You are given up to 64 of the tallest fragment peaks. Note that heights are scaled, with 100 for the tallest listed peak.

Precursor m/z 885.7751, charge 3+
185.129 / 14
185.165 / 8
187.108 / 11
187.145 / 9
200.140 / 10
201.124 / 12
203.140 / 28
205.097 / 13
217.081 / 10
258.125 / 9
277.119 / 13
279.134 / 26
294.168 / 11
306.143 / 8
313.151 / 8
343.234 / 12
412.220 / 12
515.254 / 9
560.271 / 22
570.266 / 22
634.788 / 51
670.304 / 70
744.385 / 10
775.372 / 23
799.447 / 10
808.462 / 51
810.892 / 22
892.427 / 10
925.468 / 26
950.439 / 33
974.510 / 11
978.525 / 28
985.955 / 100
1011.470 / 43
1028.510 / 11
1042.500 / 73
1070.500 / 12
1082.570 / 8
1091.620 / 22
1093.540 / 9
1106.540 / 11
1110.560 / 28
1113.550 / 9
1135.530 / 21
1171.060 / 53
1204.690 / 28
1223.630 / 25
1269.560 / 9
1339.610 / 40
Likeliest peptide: RHPEETGGFQEAPLAYDAIWALAL, probability 0.90
Mods: none
Molecular formula: C122H179N31O36
Theoretical neutral mass: 2654.3129 Da
Error: -3.5 ppm
Intensity explained: 33%
Cleavages seen: 9 of 23
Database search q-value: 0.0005
Protein: Gamma-aminobutyric acid type B receptor subunit 1 (Gabbr1, Q9WV18)
Protein positions: 455-478
Taxon: Mus musculus
Neutral mass: 2654.303 Da
Cleavage: one end was not made by the enzyme
Peak labels:
y2: 203.140
b2: 294.168
b9: 1011.470
b10++: 570.266
b11++: 634.788
b12: 1339.610
b12++: 670.304
b14++: 775.372
b15++: 810.892
b16++: 892.427
y2-H2O: 185.129
b3-H2O++: 187.108
int PLAYD: 560.271

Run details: The sample material stems from Mus musculus. Sample conditions: material: brain. The peptides come from proteins digested with trypsin. Instrument | Q Exactive.